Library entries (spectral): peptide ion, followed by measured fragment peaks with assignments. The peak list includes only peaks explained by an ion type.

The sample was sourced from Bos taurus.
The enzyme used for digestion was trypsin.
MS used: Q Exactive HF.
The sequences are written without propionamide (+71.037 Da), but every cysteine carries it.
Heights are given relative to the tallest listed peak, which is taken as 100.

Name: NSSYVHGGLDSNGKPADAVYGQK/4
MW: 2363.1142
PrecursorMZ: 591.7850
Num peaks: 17
174.0866 17 a2
186.1238 19 internal GK
202.0813 13 b2
248.1308 13 y4^2+
284.1236 16 internal PAD
332.1920 11 y3
474.7383 19 y9^2+
495.2571 47 y4
559.2507 16 b11^2+
605.2996 14 y18^3+
638.3230 15 y19^3+
665.3567 12 y6
667.8340 10 y13^2+
810.4096 11 y16^2+
830.3917 20 y17-17^2+
838.9079 25 y17^2+
948.4821 100 y9
Estimated confidence: confident

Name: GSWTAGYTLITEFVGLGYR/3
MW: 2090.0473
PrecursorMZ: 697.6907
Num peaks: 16
159.0925 44 imm(W)
175.1194 21 y1
215.1395 16 internal TL
313.1295 11 b3-18
322.1402 20 internal GYT
338.1829 17 y2
378.1664 10 internal TEF
395.2044 31 y3
432.1920 11 b4
508.2839 16 y4
565.3093 100 y5
664.3788 46 y6
811.4453 47 y7
940.4819 27 y8
1041.5382 58 y9
1154.6244 20 y10
Estimated confidence: confident

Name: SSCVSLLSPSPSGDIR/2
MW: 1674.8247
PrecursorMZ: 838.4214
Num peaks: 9
175.1200 12 y1
288.2027 37 y2
331.1067 16 b3-18
644.3299 25 y6
828.4175 100 y8
915.4546 82 y9
1028.5386 54 y10
1141.6123 17 y11
1228.6398 47 y12
Estimated confidence: confident

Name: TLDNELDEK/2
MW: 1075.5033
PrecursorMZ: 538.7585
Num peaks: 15
84.0447 24 imm(E-18)
84.0810 11 imm(K-17)
86.0968 92 imm(L/I)
102.0553 19 imm(E)
129.1023 15 y1-18
130.0861 6 y1-17
147.1121 13 y1
187.1439 100 a2
215.1380 24 b2
258.1444 13 y2-18
276.1573 8 y2
330.1675 6 b3
391.1811 9 y3
747.3474 7 y6
862.3765 41 y7
Estimated confidence: confident

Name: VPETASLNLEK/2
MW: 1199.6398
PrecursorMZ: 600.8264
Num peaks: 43
84.0445 2 imm(E-18)
84.0810 4 imm(K-17)
86.0966 18 imm(L/I)
102.0549 5 imm(E)
129.1020 11 y1-18
130.0862 6 y1-17
147.1124 14 y1
169.1331 23 a2
197.1281 19 b2
199.1073 24 internal PE-28
201.1222 1 internal SL
213.0853 1 internal ET-18
227.1021 42 internal PE
228.1322 2 internal LN
231.0965 1 internal ET
243.1338 1 internal LE
258.1445 6 y2-18
276.1544 5 y2
310.1378 3 internal PET-18
315.1651 2 internal SLN
326.1711 6 b3
328.1494 10 internal PET
389.2383 5 y3
399.1845 3 internal PETA
427.2173 2 b4
428.2471 1 internal SLNL
429.2413 1 y8-18^2+
470.2629 1 internal LNLE
486.2201 1 internal PETAS
503.2823 7 y4
542.2866 31 y10-18^2+
551.2916 100 y10^2+
591.8162 3 precursor-18^2+
616.3660 5 y5
703.3967 18 y6
774.4342 16 y7
812.4079 2 b8
857.4687 3 y8-18
875.4800 51 y8
986.5140 6 y9-18
987.5051 1 y9-17
1004.5236 31 y9
1101.5812 9 y10
Estimated confidence: confident

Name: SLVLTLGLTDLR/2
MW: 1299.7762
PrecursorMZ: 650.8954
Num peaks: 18
173.1284 55 a2
175.1184 21 y1
185.1640 9 internal LV-28
187.1453 9 internal LT-28
201.1233 100 b2
213.1607 16 internal LV
215.1385 13 internal LT
288.2030 71 y2
300.1926 60 b3
413.2781 9 b4
496.3091 13 b5-18
609.3990 8 b6-18
617.3613 17 y5
674.3817 96 y6
787.4702 46 y7
888.5132 69 y8
1001.5936 35 y9
1100.6627 15 y10
Estimated confidence: confident